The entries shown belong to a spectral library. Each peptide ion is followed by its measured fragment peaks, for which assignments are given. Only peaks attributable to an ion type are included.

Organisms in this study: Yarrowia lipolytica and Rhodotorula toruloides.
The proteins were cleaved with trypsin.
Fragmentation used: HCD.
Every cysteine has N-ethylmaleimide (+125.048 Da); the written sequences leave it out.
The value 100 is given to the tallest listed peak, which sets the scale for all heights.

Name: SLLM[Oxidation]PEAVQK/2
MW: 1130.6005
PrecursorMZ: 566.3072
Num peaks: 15
147.112 5 y1
173.127 33 a2
201.122 24 b2
275.171 5 y2
298.139 6 int. PEA
314.206 24 b3
409.706 8 y7^2
461.242 10 b4
466.249 13 y8^2
525.269 5 int. PEAVQ
534.308 11 precursor-CH4SO^2
671.372 100 y6
818.405 25 y7
867.486 7 y8-CH4SO
931.490 18 y8
Conf.: 0.98